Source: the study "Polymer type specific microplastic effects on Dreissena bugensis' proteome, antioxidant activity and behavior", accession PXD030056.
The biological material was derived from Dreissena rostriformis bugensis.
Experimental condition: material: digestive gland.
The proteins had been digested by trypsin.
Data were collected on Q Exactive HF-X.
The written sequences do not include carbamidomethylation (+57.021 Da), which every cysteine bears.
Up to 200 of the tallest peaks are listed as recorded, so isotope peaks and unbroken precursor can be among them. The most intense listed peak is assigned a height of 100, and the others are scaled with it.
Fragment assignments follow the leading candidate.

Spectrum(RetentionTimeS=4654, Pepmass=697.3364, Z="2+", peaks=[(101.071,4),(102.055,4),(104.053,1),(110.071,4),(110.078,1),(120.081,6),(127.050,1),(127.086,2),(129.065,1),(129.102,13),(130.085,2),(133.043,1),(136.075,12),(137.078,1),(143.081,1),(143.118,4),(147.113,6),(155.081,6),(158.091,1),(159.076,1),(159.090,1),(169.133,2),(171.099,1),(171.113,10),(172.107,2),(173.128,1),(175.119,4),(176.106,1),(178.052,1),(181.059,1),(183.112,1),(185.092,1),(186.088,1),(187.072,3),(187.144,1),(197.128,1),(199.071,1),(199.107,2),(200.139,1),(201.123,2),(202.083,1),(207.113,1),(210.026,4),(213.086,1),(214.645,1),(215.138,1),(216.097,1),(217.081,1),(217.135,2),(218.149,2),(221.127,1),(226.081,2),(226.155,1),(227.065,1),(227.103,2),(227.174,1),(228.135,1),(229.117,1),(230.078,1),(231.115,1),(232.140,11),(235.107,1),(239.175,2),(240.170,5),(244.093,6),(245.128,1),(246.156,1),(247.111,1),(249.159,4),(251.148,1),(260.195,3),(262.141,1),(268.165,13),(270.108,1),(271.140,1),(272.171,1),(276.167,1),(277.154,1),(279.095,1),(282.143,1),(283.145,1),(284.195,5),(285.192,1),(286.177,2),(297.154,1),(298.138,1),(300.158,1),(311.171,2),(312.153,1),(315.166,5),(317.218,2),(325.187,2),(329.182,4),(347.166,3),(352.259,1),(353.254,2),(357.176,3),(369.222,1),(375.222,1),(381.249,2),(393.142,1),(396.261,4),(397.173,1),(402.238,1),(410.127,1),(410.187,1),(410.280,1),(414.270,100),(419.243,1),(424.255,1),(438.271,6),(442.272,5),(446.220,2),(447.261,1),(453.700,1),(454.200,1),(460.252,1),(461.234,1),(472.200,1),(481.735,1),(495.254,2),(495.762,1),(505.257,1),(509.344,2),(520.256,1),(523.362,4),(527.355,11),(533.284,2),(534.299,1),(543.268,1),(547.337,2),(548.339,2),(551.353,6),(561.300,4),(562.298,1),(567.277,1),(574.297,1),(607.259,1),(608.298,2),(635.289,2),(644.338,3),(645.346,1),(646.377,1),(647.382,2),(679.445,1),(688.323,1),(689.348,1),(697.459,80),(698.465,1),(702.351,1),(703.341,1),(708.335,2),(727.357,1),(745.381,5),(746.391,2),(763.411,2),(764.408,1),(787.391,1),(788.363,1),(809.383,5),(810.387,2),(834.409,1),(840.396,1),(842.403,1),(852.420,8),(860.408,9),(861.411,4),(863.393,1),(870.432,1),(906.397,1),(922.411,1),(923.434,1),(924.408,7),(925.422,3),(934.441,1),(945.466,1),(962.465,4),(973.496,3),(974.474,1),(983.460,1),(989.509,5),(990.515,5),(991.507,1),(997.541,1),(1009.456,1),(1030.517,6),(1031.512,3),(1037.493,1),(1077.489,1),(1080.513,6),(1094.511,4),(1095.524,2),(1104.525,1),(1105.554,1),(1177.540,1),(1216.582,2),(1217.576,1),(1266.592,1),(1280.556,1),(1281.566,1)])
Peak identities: [(175.119, "y1"), (232.140, "y2"), (347.166, "y3"), (460.252, "y4"), (561.300, "y5"), (708.335, "y6"), (809.383, "y7"), (924.408, "y8"), (1037.493, "y9"), (1094.511, "y10"), (171.113, "b2"), (300.158, "b3"), (357.176, "b4"), (158.091, "y1-NH3"), (644.338, "y6-CH4SO"), (745.381, "y7-CH4SO"), (860.408, "y8-CH4SO"), (906.397, "y8-H2O"), (453.700, "y8-H2O 2+"), (973.496, "y9-CH4SO"), (1030.517, "y10-CH4SO"), (1077.489, "y10-NH3"), (1216.582, "y12-CH4SO"), (282.143, "b3-H2O"), (567.277, "b6-H2O"), (143.118, "a2"), (329.182, "a4"), (688.323, "precursor-H2O 2+"), (102.055, "immonium E"), (104.053, "immonium M"), (454.200, "y8-H2O 2+ isotope"), (562.298, "y5 isotope"), (645.346, "y6-CH4SO isotope"), (746.391, "y7-CH4SO isotope"), (810.387, "y7 isotope"), (861.411, "y8-CH4SO isotope"), (1031.512, "y10-CH4SO isotope"), (1095.524, "y10 isotope"), (1217.576, "y12-CH4SO isotope")]
Best match: LGEGLDTM(ox)TLDGR (confidence 90%)
Formula: C56H96N16O23S
Theoretical neutral mass: 1392.6555 Da
Explained intensity: 19%
From protein: Cytosolic fatty-acid binding proteins domain-containing protein (DPMN_011592, A0A9D4N4D6)
Protein positions: 71-83
Neutral mass: 1392.658 Da
Order taken from the database: L1-G2